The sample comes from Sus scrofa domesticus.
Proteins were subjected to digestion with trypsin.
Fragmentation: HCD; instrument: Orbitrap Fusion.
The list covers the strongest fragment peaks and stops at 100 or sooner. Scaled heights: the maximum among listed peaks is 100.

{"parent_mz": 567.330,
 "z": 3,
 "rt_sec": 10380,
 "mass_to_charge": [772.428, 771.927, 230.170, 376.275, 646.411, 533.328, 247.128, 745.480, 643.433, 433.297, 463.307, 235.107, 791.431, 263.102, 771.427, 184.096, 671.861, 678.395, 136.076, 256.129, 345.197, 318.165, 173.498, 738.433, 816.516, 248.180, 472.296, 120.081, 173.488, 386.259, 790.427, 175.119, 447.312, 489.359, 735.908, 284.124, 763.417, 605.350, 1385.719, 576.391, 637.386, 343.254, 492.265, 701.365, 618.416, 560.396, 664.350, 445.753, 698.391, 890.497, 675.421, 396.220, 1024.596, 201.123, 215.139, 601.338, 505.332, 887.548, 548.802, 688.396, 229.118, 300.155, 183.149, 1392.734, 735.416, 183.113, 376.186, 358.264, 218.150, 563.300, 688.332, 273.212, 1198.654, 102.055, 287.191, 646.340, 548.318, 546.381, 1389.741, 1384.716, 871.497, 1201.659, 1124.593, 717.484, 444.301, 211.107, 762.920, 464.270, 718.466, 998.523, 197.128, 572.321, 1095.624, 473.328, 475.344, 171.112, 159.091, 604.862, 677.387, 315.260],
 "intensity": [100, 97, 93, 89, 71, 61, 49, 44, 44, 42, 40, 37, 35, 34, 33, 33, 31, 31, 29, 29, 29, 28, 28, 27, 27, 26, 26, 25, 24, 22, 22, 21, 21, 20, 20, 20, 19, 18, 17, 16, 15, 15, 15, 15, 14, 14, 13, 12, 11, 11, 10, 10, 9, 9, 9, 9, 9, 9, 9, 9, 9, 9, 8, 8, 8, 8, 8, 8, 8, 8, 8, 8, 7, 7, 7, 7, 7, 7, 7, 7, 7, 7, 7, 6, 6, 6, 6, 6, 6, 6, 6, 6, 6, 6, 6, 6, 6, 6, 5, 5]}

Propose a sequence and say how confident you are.
(+229.16)-DFATVYVDAIK(+229.16)
Confidence: fairly confident, 90%

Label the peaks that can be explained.
immonium F at 120.081, immonium Y at 136.076, whole tag at 230.170, b1 at 345.197, y1-H2O at 358.264, y1 at 376.275, a2 at 464.270, y2 at 489.359, b2 at 492.265, y3 at 560.396, b3 at 563.300, y9 2+ at 604.862, b4-H2O at 646.340, b4 at 664.350, y4 at 675.421, y10 2+ at 678.395, b5 at 763.417

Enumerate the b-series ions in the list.
b1, b2, b3, b4 and b5.

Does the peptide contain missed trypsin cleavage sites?
It has none.

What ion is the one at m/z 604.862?
The signal at m/z 604.862 is annotated y9 2+: the last 9 residues (ATVYVDAIK), charge 2+.